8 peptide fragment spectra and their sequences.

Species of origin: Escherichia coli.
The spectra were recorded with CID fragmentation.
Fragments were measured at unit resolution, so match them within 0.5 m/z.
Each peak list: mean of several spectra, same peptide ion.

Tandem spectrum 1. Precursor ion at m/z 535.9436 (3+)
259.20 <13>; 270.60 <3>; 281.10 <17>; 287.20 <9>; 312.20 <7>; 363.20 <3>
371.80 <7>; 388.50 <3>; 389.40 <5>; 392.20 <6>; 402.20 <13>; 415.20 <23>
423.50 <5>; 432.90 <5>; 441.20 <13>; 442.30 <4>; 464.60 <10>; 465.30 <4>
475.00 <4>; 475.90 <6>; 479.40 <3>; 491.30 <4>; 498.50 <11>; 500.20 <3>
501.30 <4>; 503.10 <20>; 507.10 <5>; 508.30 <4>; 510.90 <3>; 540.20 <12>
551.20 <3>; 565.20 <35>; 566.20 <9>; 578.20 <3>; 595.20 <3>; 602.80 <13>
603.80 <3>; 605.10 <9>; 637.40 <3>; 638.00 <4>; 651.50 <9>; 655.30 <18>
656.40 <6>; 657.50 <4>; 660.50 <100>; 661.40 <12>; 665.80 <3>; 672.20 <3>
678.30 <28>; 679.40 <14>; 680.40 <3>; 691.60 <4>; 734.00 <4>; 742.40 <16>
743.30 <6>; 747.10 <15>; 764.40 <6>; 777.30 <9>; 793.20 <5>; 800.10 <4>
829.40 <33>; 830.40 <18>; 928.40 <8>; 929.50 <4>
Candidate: IMSTMNVLICQQPK (confidence 0.95)
Modified residues: none | Cleavages seen: 5 of 13
Ions assigned:
259.20 <13> (?); 270.60 <3> (?); 281.10 <17> (?); 287.20 <9> (?); 312.20 <7> (?); 363.20 <3> (?)
371.80 <7> (?); 388.50 <3> (?); 389.40 <5> (?); 392.20 <6> (?); 402.20 <13> (?); 415.20 <23> (y7++ or b4-H2O+)
423.50 <5> (?); 432.90 <5> (?); 441.20 <13> (?); 442.30 <4> (?); 464.60 <10> (y8++); 465.30 <4> (?)
475.00 <4> (?); 475.90 <6> (?); 479.40 <3> (?); 491.30 <4> (?); 498.50 <11> (?); 500.20 <3> (y4+)
501.30 <4> (?); 503.10 <20> (?); 507.10 <5> (?); 508.30 <4> (?); 510.90 <3> (?); 540.20 <12> (?)
551.20 <3> (?); 565.20 <35> (?); 566.20 <9> (?); 578.20 <3> (?); 595.20 <3> (?); 602.80 <13> (?)
603.80 <3> (?); 605.10 <9> (?); 637.40 <3> (?); 638.00 <4> (y11++); 651.50 <9> (?); 655.30 <18> (?)
656.40 <6> (?); 657.50 <4> (?); 660.50 <100> (?); 661.40 <12> (?); 665.80 <3> (?); 672.20 <3> (?)
678.30 <28> (b6+); 679.40 <14> (b6+ 13C); 680.40 <3> (?); 691.60 <4> (?); 734.00 <4> (?); 742.40 <16> (?)
743.30 <6> (?); 747.10 <15> (y13++); 764.40 <6> (?); 777.30 <9> (b7+); 793.20 <5> (?); 800.10 <4> (?)
829.40 <33> (y7+); 830.40 <18> (y7+ 13C); 928.40 <8> (y8+); 929.50 <4> (y8+ 13C)

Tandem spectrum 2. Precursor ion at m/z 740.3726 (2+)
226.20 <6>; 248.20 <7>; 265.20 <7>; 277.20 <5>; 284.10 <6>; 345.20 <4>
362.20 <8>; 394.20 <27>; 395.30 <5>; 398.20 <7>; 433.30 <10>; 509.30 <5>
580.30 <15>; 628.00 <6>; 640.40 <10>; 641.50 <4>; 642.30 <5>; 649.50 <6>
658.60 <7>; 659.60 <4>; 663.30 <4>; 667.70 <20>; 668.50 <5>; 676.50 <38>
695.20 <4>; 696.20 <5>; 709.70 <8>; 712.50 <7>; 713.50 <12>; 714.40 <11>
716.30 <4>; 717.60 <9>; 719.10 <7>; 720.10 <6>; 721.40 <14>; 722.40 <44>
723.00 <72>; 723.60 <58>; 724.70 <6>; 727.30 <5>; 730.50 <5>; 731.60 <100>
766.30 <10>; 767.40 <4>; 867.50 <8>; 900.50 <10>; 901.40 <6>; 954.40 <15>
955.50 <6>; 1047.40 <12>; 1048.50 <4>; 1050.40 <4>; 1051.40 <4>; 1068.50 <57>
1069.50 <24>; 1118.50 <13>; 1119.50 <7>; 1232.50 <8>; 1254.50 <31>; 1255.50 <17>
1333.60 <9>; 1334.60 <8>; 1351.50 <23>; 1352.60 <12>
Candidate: KPWNSTWFANTK (confidence 0.99)
Modified residues: none | Cleavages seen: 11 of 11
Ions assigned:
226.20 <6> (b2+); 248.20 <7> (y2+); 265.20 <7> (?); 277.20 <5> (?); 284.10 <6> (?); 345.20 <4> (y3-NH3+)
362.20 <8> (y3+); 394.20 <27> (b3-H2O+); 395.30 <5> (?); 398.20 <7> (?); 433.30 <10> (y4+); 509.30 <5> (b4-NH3+)
580.30 <15> (y5+); 628.00 <6> (y10++); 640.40 <10> (?); 641.50 <4> (?); 642.30 <5> (?); 649.50 <6> (?)
658.60 <7> (?); 659.60 <4> (?); 663.30 <4> (?); 667.70 <20> (?); 668.50 <5> (?); 676.50 <38> (y11++)
695.20 <4> (?); 696.20 <5> (b6-H2O+); 709.70 <8> (?); 712.50 <7> (?); 713.50 <12> (?); 714.40 <11> (?)
716.30 <4> (?); 717.60 <9> (?); 719.10 <7> (?); 720.10 <6> (?); 721.40 <14> (?); 722.40 <44> (?)
723.00 <72> (?); 723.60 <58> (?); 724.70 <6> (?); 727.30 <5> (?); 730.50 <5> (?); 731.60 <100> (precursor-H2O++)
766.30 <10> (y6+); 767.40 <4> (y6+ 13C); 867.50 <8> (y7+); 900.50 <10> (b7+); 901.40 <6> (b7+ 13C); 954.40 <15> (y8+)
955.50 <6> (y8+ 13C); 1047.40 <12> (b8+); 1048.50 <4> (b8+ 13C); 1050.40 <4> (y9-H2O+); 1051.40 <4> (?); 1068.50 <57> (y9+)
1069.50 <24> (y9+ 13C); 1118.50 <13> (b9+); 1119.50 <7> (b9+ 13C); 1232.50 <8> (b10+); 1254.50 <31> (y10+); 1255.50 <17> (y10+ 13C)
1333.60 <9> (b11+); 1334.60 <8> (?); 1351.50 <23> (y11+); 1352.60 <12> (y11+ 13C)

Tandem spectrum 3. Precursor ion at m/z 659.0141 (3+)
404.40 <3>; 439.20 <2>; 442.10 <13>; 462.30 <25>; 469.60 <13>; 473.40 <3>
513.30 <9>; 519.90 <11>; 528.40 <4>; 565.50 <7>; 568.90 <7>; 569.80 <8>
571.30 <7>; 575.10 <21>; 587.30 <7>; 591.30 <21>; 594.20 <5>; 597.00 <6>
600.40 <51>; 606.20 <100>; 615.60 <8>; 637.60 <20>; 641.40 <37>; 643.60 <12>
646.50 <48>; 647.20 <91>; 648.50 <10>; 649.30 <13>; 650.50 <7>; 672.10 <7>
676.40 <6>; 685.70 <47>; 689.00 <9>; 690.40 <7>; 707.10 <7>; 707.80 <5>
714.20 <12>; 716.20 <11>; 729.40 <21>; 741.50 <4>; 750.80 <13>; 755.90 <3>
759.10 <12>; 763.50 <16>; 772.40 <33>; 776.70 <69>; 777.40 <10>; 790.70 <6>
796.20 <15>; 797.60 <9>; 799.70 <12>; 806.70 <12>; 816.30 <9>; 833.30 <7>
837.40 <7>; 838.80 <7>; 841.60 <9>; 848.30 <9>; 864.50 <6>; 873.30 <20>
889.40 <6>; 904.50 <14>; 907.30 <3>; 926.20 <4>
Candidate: LDRPTSGVLLM(ox)GLSSEAGR (confidence 0.90)
Modified residues: oxidation on M11 | Cleavages seen: 5 of 18
Ions assigned:
404.40 <3> (?); 439.20 <2> (?); 442.10 <13> (?); 462.30 <25> (y9++); 469.60 <13> (?); 473.40 <3> (?)
513.30 <9> (?); 519.90 <11> (?); 528.40 <4> (?); 565.50 <7> (?); 568.90 <7> (?); 569.80 <8> (?)
571.30 <7> (?); 575.10 <21> (?); 587.30 <7> (?); 591.30 <21> (?); 594.20 <5> (?); 597.00 <6> (?)
600.40 <51> (b11++); 606.20 <100> (y6+); 615.60 <8> (?); 637.60 <20> (?); 641.40 <37> (?); 643.60 <12> (?)
646.50 <48> (?); 647.20 <91> (?); 648.50 <10> (?); 649.30 <13> (?); 650.50 <7> (?); 672.10 <7> (?)
676.40 <6> (?); 685.70 <47> (b13++); 689.00 <9> (?); 690.40 <7> (?); 707.10 <7> (?); 707.80 <5> (?)
714.20 <12> (?); 716.20 <11> (?); 729.40 <21> (?); 741.50 <4> (?); 750.80 <13> (?); 755.90 <3> (?)
759.10 <12> (?); 763.50 <16> (?); 772.40 <33> (b15++); 776.70 <69> (?); 777.40 <10> (?); 790.70 <6> (?)
796.20 <15> (y16++); 797.60 <9> (?); 799.70 <12> (?); 806.70 <12> (?); 816.30 <9> (?); 833.30 <7> (?)
837.40 <7> (?); 838.80 <7> (?); 841.60 <9> (?); 848.30 <9> (?); 864.50 <6> (?); 873.30 <20> (?)
889.40 <6> (?); 904.50 <14> (?); 907.30 <3> (?); 926.20 <4> (?)

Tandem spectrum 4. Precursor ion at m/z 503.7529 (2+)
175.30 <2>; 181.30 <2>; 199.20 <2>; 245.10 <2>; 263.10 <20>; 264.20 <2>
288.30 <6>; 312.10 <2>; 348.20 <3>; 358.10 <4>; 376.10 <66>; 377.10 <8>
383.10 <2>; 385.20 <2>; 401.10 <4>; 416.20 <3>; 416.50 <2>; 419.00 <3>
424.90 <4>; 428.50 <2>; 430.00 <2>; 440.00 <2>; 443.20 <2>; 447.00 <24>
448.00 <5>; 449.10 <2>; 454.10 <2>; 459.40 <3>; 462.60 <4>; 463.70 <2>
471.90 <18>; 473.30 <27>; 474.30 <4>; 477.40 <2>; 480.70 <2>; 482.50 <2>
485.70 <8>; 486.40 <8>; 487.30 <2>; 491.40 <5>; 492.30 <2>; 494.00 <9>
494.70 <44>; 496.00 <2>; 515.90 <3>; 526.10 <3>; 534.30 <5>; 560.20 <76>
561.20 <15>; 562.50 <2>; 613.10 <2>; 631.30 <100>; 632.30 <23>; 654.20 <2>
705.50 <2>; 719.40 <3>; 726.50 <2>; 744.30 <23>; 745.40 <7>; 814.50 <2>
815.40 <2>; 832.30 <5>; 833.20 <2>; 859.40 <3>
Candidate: M(ox)DLASGQIR (confidence 0.99)
Modified residues: oxidation on M1 | Cleavages seen: 8 of 8
Ions assigned:
175.30 <2> (?); 181.30 <2> (?); 199.20 <2> (?); 245.10 <2> (?); 263.10 <20> (b2+); 264.20 <2> (?)
288.30 <6> (y2+); 312.10 <2> (?); 348.20 <3> (a3+); 358.10 <4> (b3-H2O+); 376.10 <66> (b3+); 377.10 <8> (b3+ 13C)
383.10 <2> (?); 385.20 <2> (?); 401.10 <4> (?); 416.20 <3> (y3+); 416.50 <2> (?); 419.00 <3> (?)
424.90 <4> (?); 428.50 <2> (?); 430.00 <2> (?); 440.00 <2> (?); 443.20 <2> (?); 447.00 <24> (b4+)
448.00 <5> (b4+ 13C); 449.10 <2> (?); 454.10 <2> (?); 459.40 <3> (?); 462.60 <4> (?); 463.70 <2> (?)
471.90 <18> (?); 473.30 <27> (y4+); 474.30 <4> (y4+ 13C); 477.40 <2> (?); 480.70 <2> (?); 482.50 <2> (?)
485.70 <8> (?); 486.40 <8> (?); 487.30 <2> (?); 491.40 <5> (?); 492.30 <2> (?); 494.00 <9> (?)
494.70 <44> (precursor-H2O++); 496.00 <2> (?); 515.90 <3> (?); 526.10 <3> (?); 534.30 <5> (b5+); 560.20 <76> (y5+)
561.20 <15> (y5+ 13C); 562.50 <2> (?); 613.10 <2> (?); 631.30 <100> (y6+); 632.30 <23> (y6+ 13C); 654.20 <2> (?)
705.50 <2> (?); 719.40 <3> (b7+); 726.50 <2> (?); 744.30 <23> (y7+); 745.40 <7> (y7+ 13C); 814.50 <2> (?)
815.40 <2> (?); 832.30 <5> (b8+); 833.20 <2> (b8+ 13C); 859.40 <3> (y8+)

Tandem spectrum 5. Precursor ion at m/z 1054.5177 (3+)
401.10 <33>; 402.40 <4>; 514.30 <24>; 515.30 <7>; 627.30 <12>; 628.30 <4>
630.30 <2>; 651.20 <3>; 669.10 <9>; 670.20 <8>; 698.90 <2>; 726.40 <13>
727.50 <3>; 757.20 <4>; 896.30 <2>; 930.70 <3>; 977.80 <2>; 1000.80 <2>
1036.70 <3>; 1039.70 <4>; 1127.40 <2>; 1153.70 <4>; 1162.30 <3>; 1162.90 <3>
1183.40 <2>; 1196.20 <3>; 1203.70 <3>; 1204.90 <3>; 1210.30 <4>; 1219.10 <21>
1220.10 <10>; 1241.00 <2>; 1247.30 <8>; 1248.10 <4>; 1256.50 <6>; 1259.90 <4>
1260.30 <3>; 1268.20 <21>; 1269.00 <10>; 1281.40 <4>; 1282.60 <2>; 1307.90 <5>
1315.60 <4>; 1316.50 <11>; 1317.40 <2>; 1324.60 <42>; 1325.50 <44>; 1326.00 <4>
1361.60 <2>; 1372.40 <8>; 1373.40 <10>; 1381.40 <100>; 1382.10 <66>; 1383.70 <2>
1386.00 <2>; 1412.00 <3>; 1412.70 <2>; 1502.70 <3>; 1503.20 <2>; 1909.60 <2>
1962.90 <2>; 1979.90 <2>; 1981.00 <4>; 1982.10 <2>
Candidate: GVGQVEVSPNSVQGYDYEADGNGIVLLPER (confidence 0.90)
Modified residues: none | Cleavages seen: 8 of 29
Ions assigned:
401.10 <33> (y3+); 402.40 <4> (?); 514.30 <24> (y4+); 515.30 <7> (y4+ 13C); 627.30 <12> (y5+); 628.30 <4> (y5+ 13C)
630.30 <2> (?); 651.20 <3> (b7-H2O+); 669.10 <9> (b7+); 670.20 <8> (?); 698.90 <2> (?); 726.40 <13> (y6+)
727.50 <3> (y6+ 13C); 757.20 <4> (?); 896.30 <2> (?); 930.70 <3> (?); 977.80 <2> (?); 1000.80 <2> (?)
1036.70 <3> (?); 1039.70 <4> (?); 1127.40 <2> (?); 1153.70 <4> (?); 1162.30 <3> (?); 1162.90 <3> (?)
1183.40 <2> (?); 1196.20 <3> (?); 1203.70 <3> (y22++); 1204.90 <3> (?); 1210.30 <4> (?); 1219.10 <21> (?)
1220.10 <10> (?); 1241.00 <2> (?); 1247.30 <8> (y23++); 1248.10 <4> (?); 1256.50 <6> (?); 1259.90 <4> (?)
1260.30 <3> (?); 1268.20 <21> (b25++); 1269.00 <10> (?); 1281.40 <4> (?); 1282.60 <2> (?); 1307.90 <5> (?)
1315.60 <4> (b26-H2O++); 1316.50 <11> (?); 1317.40 <2> (?); 1324.60 <42> (b26++); 1325.50 <44> (?); 1326.00 <4> (?)
1361.60 <2> (?); 1372.40 <8> (?); 1373.40 <10> (?); 1381.40 <100> (b27++); 1382.10 <66> (?); 1383.70 <2> (?)
1386.00 <2> (?); 1412.00 <3> (?); 1412.70 <2> (?); 1502.70 <3> (?); 1503.20 <2> (y28++); 1909.60 <2> (?)
1962.90 <2> (b19-NH3+); 1979.90 <2> (b19+); 1981.00 <4> (?); 1982.10 <2> (?)

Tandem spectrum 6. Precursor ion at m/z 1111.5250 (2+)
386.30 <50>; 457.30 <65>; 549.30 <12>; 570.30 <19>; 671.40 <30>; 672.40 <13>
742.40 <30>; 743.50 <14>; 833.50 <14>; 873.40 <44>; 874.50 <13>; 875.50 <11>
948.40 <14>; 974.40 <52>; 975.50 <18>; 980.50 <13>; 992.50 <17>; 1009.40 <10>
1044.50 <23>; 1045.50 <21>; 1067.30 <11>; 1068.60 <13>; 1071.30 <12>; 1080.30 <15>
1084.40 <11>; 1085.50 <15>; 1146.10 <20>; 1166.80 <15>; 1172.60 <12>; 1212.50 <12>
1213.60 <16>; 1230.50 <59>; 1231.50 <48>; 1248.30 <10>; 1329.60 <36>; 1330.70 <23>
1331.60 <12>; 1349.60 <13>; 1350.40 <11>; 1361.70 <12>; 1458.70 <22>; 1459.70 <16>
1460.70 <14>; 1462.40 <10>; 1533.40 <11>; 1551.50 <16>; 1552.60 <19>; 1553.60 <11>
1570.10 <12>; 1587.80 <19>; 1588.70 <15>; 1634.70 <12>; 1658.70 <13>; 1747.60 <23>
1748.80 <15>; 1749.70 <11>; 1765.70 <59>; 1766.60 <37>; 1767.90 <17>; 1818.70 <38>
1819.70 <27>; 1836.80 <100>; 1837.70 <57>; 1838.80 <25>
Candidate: M(ox)DTSLAEEVQQTMATLAPNR (confidence 0.99)
Modified residues: oxidation on M1 | Cleavages seen: 13 of 19
Ions assigned:
386.30 <50> (y3+); 457.30 <65> (y4+); 549.30 <12> (?); 570.30 <19> (y5+); 671.40 <30> (y6+); 672.40 <13> (y6+ 13C)
742.40 <30> (y7+); 743.50 <14> (y7+ 13C); 833.50 <14> (?); 873.40 <44> (y8+); 874.50 <13> (y8+ 13C); 875.50 <11> (?)
948.40 <14> (?); 974.40 <52> (y9+); 975.50 <18> (y9+ 13C); 980.50 <13> (y18++); 992.50 <17> (b9+); 1009.40 <10> (?)
1044.50 <23> (?); 1045.50 <21> (?); 1067.30 <11> (?); 1068.60 <13> (?); 1071.30 <12> (?); 1080.30 <15> (?)
1084.40 <11> (?); 1085.50 <15> (y10-NH3+); 1146.10 <20> (?); 1166.80 <15> (?); 1172.60 <12> (?); 1212.50 <12> (y11-H2O+)
1213.60 <16> (y11-NH3+); 1230.50 <59> (y11+); 1231.50 <48> (y11+ 13C); 1248.30 <10> (?); 1329.60 <36> (y12+); 1330.70 <23> (y12+ 13C)
1331.60 <12> (?); 1349.60 <13> (b12+); 1350.40 <11> (b12+ 13C); 1361.70 <12> (?); 1458.70 <22> (y13+); 1459.70 <16> (y13+ 13C)
1460.70 <14> (?); 1462.40 <10> (?); 1533.40 <11> (?); 1551.50 <16> (b14+); 1552.60 <19> (b14+ 13C); 1553.60 <11> (?)
1570.10 <12> (?); 1587.80 <19> (y14+); 1588.70 <15> (y14+ 13C); 1634.70 <12> (b15-H2O+); 1658.70 <13> (y15+); 1747.60 <23> (?)
1748.80 <15> (?); 1749.70 <11> (?); 1765.70 <59> (b16+); 1766.60 <37> (b16+ 13C); 1767.90 <17> (?); 1818.70 <38> (b17-H2O+)
1819.70 <27> (b17-H2O+ 13C); 1836.80 <100> (b17+); 1837.70 <57> (b17+ 13C); 1838.80 <25> (?)

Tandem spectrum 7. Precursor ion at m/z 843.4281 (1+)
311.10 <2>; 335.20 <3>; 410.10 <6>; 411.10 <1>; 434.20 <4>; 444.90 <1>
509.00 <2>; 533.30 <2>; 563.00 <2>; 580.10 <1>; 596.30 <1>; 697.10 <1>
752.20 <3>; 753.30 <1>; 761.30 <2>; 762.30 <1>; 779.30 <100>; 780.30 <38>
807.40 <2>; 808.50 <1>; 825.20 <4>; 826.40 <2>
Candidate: M(ox)YVVSTK (confidence 0.90)
Modified residues: oxidation on M1 | Cleavages seen: 2 of 6
Ions assigned:
311.10 <2> (?); 335.20 <3> (y3+); 410.10 <6> (?); 411.10 <1> (?); 434.20 <4> (y4+); 444.90 <1> (?)
509.00 <2> (?); 533.30 <2> (?); 563.00 <2> (?); 580.10 <1> (?); 596.30 <1> (?); 697.10 <1> (?)
752.20 <3> (?); 753.30 <1> (?); 761.30 <2> (?); 762.30 <1> (?); 779.30 <100> (?); 780.30 <38> (?)
807.40 <2> (?); 808.50 <1> (?); 825.20 <4> (?); 826.40 <2> (?)

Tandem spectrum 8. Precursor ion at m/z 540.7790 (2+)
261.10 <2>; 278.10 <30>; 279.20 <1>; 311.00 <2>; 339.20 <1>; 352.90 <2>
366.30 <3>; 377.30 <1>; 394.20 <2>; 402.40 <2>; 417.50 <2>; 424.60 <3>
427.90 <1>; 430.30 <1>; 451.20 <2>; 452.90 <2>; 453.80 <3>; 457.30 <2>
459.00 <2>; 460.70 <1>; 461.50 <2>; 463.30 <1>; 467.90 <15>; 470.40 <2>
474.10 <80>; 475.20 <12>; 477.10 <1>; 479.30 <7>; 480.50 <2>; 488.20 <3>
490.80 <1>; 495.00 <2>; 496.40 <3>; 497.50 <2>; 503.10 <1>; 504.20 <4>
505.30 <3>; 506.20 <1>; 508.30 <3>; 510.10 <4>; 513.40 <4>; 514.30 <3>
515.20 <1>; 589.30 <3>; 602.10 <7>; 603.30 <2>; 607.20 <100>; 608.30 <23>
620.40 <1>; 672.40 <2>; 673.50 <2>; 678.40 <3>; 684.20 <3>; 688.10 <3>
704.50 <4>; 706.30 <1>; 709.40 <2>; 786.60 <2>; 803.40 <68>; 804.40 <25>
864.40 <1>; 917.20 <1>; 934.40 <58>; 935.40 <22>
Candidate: IHDIQPVMQ (confidence 0.99)
Modified residues: none | Cleavages seen: 6 of 8
Ions assigned:
261.10 <2> (?); 278.10 <30> (y2+); 279.20 <1> (?); 311.00 <2> (?); 339.20 <1> (?); 352.90 <2> (?)
366.30 <3> (b3+); 377.30 <1> (?); 394.20 <2> (?); 402.40 <2> (?); 417.50 <2> (?); 424.60 <3> (?)
427.90 <1> (?); 430.30 <1> (?); 451.20 <2> (a4+); 452.90 <2> (?); 453.80 <3> (?); 457.30 <2> (?)
459.00 <2> (?); 460.70 <1> (?); 461.50 <2> (?); 463.30 <1> (?); 467.90 <15> (b8++); 470.40 <2> (?)
474.10 <80> (y4+); 475.20 <12> (y4+ 13C); 477.10 <1> (?); 479.30 <7> (b4+); 480.50 <2> (?); 488.20 <3> (?)
490.80 <1> (?); 495.00 <2> (?); 496.40 <3> (?); 497.50 <2> (?); 503.10 <1> (?); 504.20 <4> (?)
505.30 <3> (?); 506.20 <1> (?); 508.30 <3> (?); 510.10 <4> (?); 513.40 <4> (?); 514.30 <3> (?)
515.20 <1> (?); 589.30 <3> (b5-H2O+); 602.10 <7> (y5+); 603.30 <2> (?); 607.20 <100> (b5+); 608.30 <23> (b5+ 13C)
620.40 <1> (?); 672.40 <2> (?); 673.50 <2> (?); 678.40 <3> (?); 684.20 <3> (?); 688.10 <3> (?)
704.50 <4> (b6+); 706.30 <1> (?); 709.40 <2> (?); 786.60 <2> (?); 803.40 <68> (b7+); 804.40 <25> (b7+ 13C)
864.40 <1> (?); 917.20 <1> (?); 934.40 <58> (b8+); 935.40 <22> (b8+ 13C)